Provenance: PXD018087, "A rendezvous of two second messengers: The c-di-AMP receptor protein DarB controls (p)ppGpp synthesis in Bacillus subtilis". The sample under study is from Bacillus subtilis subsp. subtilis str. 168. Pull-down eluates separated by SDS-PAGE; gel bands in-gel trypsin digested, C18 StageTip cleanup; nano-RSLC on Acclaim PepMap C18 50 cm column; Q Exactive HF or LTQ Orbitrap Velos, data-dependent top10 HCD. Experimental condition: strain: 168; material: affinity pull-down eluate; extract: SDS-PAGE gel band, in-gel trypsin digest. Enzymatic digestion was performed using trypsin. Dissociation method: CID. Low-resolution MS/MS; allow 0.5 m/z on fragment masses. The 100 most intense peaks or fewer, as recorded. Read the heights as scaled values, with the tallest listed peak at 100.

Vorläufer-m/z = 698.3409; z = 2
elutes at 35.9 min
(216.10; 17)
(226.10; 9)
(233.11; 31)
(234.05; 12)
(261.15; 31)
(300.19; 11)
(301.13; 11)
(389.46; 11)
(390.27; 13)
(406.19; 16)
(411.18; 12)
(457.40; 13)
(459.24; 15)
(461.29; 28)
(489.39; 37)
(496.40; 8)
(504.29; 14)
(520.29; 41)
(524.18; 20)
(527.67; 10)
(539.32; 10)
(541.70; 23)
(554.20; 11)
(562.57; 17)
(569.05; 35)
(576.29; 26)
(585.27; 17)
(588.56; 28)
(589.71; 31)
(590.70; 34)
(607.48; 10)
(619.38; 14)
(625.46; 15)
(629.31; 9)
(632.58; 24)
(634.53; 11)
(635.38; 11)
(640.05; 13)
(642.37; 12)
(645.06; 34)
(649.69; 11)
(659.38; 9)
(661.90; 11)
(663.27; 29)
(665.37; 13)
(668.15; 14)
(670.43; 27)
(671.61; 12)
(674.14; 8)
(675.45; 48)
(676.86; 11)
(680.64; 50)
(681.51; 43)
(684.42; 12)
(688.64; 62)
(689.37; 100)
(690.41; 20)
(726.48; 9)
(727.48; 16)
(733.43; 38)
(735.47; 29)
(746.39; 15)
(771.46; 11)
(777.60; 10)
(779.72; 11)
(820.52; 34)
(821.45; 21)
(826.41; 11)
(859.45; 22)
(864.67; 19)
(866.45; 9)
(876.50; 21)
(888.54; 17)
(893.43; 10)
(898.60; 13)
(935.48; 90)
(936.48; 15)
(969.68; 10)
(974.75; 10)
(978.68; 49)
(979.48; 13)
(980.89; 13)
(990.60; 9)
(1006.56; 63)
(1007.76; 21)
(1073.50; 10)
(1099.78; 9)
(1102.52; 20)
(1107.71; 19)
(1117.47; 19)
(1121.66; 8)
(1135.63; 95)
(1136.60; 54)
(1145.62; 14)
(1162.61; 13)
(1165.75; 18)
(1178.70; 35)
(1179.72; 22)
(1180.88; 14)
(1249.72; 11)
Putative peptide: FIEADSNVNTASK (99%)
Chemical formula: C59H94N16O23; Calculated mass: 1394.6678 Da; Precursor mass error: -0.4 ppm; Cleavages seen: 9 of 12; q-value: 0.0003; From protein: DNA-binding transcriptional activator AdeR (adeR, P71073); Location: 366-378; Protein's organism: Bacillus subtilis; Precursor neutral mass: 1394.667 Da; Order not shown by the fragments: F1-I2, T10-A11, S12-K13
Explained peaks: 689.37 precursor-H2O^2 | 1135.63 y11 | 935.48 y9 | 1006.56 y10 | 1136.60 y11 13C | 520.29 y5 | 733.43 y7 | 820.52 y8 | 233.11 a2 | 261.15 b2 | 663.27 b6 | 461.29 b4 | 576.29 b5 | 859.45 b8-NH3 | 821.45 y8 13C | 876.50 b8 | 406.19 y4 | 936.48 y9 13C | 619.38 y6 | 390.27 b3 | 1162.61 b11 | 1073.50 b10-H2O